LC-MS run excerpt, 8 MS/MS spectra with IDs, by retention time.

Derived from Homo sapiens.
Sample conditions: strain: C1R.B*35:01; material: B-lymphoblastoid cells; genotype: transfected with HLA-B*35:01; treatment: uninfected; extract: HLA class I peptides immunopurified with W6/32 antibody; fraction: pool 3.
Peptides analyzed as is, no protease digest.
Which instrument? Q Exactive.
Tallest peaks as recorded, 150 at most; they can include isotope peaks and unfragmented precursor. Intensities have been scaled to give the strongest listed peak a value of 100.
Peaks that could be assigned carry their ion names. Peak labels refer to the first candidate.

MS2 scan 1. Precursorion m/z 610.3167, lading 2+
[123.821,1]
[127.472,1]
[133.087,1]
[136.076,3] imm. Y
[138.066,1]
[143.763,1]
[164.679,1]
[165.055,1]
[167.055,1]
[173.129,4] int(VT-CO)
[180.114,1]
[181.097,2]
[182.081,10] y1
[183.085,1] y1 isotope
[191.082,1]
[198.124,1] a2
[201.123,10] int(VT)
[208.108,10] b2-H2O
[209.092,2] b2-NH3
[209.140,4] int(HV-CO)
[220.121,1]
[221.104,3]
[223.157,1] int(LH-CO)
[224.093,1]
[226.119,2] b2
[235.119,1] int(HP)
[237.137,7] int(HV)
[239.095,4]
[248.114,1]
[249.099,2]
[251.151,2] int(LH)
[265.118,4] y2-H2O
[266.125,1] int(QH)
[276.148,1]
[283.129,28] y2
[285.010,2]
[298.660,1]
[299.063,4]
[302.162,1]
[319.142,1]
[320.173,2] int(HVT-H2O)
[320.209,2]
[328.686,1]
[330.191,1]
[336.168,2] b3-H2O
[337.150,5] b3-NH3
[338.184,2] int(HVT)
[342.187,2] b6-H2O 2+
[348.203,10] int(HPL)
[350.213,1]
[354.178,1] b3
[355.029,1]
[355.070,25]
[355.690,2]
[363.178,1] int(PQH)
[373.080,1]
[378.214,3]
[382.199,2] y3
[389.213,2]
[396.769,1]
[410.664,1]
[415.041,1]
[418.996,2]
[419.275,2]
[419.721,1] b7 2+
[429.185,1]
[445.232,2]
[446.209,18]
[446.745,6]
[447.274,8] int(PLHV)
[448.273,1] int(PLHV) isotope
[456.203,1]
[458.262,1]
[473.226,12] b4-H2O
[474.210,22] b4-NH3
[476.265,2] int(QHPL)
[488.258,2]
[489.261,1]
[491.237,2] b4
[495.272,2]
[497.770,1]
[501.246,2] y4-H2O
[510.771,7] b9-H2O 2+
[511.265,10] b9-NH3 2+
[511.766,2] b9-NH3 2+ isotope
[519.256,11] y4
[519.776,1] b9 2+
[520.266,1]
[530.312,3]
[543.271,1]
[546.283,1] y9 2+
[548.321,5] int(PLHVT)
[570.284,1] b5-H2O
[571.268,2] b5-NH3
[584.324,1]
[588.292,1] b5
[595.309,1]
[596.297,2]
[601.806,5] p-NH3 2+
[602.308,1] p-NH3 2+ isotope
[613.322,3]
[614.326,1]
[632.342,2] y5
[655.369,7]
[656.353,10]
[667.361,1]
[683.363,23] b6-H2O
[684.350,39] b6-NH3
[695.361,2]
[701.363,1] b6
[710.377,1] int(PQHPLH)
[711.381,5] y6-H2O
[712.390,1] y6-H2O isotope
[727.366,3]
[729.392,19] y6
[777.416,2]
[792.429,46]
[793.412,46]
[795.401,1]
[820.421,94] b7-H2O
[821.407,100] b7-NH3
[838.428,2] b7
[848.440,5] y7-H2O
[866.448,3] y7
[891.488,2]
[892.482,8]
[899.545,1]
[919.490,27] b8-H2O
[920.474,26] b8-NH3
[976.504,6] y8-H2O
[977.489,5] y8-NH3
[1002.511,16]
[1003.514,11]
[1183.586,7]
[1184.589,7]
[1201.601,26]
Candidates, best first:
1. QPQHPLHVTY [secure]

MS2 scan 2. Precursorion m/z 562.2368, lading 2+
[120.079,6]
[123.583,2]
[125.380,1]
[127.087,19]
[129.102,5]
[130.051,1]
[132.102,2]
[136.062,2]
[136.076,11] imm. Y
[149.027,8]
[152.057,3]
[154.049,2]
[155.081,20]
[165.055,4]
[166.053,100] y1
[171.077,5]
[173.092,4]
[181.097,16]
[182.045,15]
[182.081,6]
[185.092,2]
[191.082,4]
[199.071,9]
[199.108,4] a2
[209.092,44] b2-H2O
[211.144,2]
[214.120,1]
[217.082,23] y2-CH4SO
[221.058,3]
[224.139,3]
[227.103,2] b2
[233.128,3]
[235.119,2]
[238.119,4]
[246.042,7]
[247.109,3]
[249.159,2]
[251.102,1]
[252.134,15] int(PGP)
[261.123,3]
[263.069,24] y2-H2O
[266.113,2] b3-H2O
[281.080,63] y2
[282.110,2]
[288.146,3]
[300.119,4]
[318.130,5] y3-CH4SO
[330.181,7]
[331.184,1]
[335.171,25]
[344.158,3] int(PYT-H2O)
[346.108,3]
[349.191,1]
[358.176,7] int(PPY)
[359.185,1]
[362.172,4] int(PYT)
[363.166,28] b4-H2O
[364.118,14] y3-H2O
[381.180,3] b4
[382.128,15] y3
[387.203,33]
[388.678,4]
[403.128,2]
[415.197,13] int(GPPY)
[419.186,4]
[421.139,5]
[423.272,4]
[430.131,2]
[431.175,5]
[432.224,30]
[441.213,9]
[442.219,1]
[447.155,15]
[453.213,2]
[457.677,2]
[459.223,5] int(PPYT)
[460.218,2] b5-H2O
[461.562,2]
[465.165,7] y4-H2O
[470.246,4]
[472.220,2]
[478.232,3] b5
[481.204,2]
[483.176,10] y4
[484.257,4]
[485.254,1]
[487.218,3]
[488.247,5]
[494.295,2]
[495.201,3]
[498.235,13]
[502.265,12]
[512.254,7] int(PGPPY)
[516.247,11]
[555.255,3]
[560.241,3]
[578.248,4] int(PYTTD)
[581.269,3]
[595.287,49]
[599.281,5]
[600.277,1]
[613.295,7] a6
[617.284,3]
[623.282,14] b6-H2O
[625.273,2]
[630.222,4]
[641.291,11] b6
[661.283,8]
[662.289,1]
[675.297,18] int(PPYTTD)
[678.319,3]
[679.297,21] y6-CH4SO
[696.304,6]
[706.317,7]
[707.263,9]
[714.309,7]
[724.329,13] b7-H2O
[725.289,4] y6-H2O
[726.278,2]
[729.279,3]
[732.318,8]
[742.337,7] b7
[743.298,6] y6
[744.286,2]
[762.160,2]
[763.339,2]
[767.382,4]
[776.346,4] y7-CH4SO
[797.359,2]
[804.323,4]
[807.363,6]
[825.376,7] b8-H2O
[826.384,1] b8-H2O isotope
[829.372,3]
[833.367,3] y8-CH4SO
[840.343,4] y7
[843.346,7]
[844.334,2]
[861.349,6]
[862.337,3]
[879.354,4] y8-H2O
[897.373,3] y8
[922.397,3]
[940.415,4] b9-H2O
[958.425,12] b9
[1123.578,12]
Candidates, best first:
1. EPGPPYTTDM[+15.9949] [secure]

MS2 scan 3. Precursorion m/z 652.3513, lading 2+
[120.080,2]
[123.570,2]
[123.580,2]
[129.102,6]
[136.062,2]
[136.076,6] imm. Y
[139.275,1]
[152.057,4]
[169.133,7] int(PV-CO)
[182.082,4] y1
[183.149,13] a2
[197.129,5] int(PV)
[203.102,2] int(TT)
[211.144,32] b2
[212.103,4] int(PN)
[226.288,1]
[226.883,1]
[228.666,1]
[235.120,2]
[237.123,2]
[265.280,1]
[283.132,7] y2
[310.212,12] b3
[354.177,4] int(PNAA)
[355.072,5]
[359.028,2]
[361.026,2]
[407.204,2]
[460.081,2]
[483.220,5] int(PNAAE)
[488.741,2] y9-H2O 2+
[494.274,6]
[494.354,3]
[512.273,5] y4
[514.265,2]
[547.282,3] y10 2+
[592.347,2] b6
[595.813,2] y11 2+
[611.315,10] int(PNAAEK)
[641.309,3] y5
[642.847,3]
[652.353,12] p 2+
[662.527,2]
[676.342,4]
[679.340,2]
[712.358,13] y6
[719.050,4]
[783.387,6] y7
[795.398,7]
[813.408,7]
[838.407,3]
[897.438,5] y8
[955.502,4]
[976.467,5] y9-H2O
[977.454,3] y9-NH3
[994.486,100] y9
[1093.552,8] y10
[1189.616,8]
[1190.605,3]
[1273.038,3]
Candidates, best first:
1. LPVPNAAEKTTY [secure]

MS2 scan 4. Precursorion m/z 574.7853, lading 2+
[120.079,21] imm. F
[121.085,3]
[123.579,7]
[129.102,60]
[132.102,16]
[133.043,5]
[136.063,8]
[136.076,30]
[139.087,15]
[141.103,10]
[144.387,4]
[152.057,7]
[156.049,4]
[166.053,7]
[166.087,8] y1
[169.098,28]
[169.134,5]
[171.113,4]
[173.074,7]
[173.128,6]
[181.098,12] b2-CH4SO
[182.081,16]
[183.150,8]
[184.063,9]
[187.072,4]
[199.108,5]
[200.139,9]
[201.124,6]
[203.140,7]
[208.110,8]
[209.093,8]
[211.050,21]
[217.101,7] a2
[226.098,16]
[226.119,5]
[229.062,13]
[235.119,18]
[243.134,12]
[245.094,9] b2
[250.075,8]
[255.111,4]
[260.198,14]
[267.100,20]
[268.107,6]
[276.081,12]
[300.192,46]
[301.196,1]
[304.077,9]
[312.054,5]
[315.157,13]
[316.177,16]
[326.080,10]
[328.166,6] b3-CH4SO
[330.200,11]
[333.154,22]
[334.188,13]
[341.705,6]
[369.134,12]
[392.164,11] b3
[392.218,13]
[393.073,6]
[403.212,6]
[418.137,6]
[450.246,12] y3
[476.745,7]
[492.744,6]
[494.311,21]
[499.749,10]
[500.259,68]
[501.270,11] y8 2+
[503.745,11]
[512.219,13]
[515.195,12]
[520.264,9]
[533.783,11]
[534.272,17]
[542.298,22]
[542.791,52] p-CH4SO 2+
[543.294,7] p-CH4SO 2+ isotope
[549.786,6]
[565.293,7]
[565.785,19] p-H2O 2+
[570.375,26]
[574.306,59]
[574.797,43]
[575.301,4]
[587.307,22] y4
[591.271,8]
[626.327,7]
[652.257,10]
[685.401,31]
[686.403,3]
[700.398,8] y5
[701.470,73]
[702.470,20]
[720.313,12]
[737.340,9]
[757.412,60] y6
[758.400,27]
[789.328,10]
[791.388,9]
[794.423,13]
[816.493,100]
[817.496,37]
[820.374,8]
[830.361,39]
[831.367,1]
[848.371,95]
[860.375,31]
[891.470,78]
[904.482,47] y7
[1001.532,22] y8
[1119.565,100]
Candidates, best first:
1. M[+15.9949]PFGLHRQF [probable]

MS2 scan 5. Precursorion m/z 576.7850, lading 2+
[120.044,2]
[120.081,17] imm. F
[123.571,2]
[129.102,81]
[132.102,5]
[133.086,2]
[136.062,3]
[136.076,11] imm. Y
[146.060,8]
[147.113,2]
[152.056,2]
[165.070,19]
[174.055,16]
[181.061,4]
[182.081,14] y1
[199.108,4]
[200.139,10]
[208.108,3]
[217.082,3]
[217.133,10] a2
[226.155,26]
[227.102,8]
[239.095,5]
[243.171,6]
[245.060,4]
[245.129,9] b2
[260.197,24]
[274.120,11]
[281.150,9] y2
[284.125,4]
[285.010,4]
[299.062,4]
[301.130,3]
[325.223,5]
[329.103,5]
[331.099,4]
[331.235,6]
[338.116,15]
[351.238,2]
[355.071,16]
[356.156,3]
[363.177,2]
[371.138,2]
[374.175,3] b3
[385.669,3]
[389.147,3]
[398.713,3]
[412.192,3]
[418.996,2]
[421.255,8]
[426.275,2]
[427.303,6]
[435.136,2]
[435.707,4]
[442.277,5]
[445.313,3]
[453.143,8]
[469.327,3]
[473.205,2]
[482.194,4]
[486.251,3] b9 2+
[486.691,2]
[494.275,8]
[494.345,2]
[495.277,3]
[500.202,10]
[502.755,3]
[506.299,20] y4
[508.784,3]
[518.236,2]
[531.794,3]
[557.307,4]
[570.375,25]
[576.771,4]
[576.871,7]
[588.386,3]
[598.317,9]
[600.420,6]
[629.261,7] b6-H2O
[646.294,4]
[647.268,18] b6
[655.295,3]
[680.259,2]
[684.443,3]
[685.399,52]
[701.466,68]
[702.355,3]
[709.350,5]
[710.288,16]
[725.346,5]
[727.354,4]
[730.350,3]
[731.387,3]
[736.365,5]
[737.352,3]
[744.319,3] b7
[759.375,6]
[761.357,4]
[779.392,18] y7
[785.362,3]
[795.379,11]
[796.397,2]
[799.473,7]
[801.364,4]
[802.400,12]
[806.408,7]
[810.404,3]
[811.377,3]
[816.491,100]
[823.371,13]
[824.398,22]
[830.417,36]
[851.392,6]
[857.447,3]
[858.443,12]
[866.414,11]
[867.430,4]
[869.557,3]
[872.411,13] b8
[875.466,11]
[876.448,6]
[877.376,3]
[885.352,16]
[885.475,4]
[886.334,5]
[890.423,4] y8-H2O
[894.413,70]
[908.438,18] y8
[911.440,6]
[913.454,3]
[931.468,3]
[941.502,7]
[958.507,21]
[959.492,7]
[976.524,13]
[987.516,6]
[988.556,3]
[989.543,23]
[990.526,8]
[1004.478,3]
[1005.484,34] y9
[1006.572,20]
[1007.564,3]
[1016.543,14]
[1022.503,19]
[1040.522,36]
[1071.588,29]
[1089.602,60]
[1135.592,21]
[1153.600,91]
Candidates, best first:
1. FPEGSEPKVY [probable]

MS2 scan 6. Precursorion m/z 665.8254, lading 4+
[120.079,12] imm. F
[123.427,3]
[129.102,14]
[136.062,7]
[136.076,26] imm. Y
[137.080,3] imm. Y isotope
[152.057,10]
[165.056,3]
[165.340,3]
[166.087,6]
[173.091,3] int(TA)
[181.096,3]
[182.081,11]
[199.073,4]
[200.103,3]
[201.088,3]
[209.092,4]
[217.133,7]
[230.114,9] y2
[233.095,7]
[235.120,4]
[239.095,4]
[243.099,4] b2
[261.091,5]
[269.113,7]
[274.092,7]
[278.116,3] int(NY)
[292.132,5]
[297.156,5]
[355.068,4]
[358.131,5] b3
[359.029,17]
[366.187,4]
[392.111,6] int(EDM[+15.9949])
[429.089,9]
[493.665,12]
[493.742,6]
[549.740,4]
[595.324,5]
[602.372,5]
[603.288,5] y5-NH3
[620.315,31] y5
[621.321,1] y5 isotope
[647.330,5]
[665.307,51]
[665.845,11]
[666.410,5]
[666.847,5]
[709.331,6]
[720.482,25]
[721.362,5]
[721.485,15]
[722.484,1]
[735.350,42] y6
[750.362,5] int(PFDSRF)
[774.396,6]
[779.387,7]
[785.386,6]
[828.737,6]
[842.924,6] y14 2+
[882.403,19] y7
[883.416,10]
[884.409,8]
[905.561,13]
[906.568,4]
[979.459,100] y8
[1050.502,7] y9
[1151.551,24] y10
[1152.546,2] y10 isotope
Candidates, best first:
1. [+42.0106]-AEDM[+15.9949]ETKIKNYKTAPFDSRFPN [probable]

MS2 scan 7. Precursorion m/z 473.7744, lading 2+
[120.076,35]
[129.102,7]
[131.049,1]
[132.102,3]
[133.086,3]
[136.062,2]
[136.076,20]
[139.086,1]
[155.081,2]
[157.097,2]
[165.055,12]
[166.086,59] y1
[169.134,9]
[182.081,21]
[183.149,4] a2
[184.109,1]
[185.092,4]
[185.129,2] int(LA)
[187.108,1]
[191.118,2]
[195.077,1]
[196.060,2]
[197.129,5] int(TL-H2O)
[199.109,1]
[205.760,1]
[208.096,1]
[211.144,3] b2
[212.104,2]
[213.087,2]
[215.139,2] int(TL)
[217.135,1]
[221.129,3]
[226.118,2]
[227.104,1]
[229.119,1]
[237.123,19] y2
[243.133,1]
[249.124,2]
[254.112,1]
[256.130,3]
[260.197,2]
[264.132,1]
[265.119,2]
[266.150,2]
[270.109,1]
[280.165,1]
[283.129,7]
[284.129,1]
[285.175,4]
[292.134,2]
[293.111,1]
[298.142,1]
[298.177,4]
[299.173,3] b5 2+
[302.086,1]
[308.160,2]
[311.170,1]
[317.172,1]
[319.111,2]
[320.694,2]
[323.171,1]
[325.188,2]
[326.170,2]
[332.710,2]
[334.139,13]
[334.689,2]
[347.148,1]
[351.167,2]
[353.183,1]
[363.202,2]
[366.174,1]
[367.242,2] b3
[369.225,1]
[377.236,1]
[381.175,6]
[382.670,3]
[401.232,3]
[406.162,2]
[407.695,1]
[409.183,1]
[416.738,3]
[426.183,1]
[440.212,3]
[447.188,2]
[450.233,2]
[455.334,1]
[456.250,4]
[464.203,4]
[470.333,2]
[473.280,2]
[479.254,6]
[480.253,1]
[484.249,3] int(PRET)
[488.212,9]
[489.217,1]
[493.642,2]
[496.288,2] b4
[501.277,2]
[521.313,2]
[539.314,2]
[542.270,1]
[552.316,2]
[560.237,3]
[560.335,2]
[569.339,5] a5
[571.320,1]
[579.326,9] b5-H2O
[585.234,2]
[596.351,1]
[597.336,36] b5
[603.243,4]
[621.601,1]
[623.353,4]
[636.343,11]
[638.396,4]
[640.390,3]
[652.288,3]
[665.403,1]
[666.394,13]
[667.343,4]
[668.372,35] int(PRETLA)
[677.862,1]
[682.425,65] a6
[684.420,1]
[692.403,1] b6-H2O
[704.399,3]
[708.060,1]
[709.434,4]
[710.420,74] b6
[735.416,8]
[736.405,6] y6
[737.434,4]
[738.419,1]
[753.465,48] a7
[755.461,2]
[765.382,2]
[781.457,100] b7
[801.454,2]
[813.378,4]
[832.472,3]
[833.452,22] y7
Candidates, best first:
1. LPRETLAF [secure]

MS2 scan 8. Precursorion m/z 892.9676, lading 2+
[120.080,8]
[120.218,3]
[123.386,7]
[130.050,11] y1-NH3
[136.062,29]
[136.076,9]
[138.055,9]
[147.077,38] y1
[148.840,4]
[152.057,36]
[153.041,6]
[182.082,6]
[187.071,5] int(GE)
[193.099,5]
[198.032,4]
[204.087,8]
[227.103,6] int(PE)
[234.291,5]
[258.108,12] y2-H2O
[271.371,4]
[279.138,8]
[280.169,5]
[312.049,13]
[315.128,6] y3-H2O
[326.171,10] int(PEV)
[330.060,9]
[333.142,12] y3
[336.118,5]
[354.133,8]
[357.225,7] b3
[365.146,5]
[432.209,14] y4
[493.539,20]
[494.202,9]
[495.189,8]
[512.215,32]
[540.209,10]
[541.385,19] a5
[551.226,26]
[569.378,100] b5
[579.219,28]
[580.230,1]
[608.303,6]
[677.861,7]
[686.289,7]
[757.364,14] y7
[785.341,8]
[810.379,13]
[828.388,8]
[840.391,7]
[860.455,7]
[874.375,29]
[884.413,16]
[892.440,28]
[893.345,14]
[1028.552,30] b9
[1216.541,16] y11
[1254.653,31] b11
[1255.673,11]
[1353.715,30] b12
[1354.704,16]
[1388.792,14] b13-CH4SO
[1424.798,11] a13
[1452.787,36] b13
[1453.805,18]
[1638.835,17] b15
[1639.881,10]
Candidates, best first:
1. SIRLVPNM[+15.9949]TPEVVGEQ [probable]